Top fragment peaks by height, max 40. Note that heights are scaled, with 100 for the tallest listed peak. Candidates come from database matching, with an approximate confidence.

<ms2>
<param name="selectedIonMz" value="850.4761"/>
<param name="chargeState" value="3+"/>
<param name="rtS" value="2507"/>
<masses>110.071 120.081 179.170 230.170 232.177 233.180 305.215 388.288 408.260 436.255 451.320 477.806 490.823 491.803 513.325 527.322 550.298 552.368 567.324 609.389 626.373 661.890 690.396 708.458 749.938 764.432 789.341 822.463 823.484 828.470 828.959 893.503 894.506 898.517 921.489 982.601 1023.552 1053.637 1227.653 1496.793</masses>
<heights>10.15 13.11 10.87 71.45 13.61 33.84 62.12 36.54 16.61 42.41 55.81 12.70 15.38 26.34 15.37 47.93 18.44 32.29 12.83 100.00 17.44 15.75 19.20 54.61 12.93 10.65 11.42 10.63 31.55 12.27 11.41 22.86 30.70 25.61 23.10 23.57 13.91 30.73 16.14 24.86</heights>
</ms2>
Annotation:
y3: 609.389
cleaved tag: 305.215
y1: 451.320
y4: 708.458
b4²⁺: 527.322
b1: 436.255
y2: 552.368
y5: 823.484
b4: 1053.637
b3²⁺: 491.803
y12: 1496.793
b3: 982.601
b12²⁺: 921.489
b8²⁺: 690.396
b2: 550.298
b6²⁺: 626.373
a1: 408.260
y9: 1227.653
b7²⁺: 661.890
F immonium: 120.081
Peptide candidates: {"[+304.2071]-MNK[+304.2071]APTAGFEADVGTK[+304.2071]": 0.99}
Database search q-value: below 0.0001 | Organism: Homo sapiens | Measured neutral mass: 2548.406 Da

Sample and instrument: The sample material stems from Homo sapiens. Experimental condition: strain: LNCaP; material: nuclear lysate. Proteolytic enzyme: trypsin. Acquisition details: instrument Orbitrap Exploris 480, fragmentation HCD.